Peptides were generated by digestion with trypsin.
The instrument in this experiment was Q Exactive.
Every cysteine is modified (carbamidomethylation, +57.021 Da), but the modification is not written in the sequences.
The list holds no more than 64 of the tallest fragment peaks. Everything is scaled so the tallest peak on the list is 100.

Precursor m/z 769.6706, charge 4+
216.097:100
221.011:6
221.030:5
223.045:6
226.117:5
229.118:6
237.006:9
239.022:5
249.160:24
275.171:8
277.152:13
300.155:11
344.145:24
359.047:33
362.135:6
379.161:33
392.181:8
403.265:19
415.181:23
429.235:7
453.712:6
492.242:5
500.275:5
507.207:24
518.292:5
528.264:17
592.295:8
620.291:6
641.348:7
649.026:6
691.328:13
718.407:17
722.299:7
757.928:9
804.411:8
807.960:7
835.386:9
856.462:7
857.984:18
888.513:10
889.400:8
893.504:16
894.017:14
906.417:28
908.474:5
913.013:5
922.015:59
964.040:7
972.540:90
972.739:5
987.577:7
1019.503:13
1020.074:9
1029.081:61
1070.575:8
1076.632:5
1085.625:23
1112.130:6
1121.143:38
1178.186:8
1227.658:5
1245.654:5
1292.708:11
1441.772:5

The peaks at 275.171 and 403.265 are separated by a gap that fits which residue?
The residue matching the gap of 128.094 is lysine (K), residue mass 128.095.

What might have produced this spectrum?
- SQYLDDIAILTGATVIREEVGLSLDKAGK (prob. 99%)

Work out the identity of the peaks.
275.171  y3
403.265  y4
518.292  y5
718.407  y7
888.513  y9
987.577  y10
1245.654  y12
757.928  y14^2
857.984  y16^2
893.504  y17^2
922.015  y18^2
972.540  y19^2
1029.081  y20^2
1085.625  y21^2
1121.143  y22^2
1292.708  y25^2
216.097  b2
379.161  b3
492.242  b4
722.299  b6
835.386  b7
906.417  b8
1019.503  b9
1227.658  y12-H2O
913.013  y18-H2O^2
1020.074  y20-H2O^2
1112.130  y22-H2O^2
362.135  b3-NH3
229.118  internal-LD
249.160  internal-YL-CO
277.152  internal-YL
300.155  internal-DIA
344.145  internal-LDD
392.181  internal-YLD
415.181  internal-DDIA
429.235  internal-LSLD
507.207  internal-YLDD

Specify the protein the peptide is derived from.
Chaperonin 60 subunit beta 1, chloroplastic (CPN60B1, P21240), residues 340 to 368 (other genes whose proteins hold it: 2).

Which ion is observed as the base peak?
m/z 216.097 corresponds to b2, i.e. the first 2 residues (SQ), charge 1+.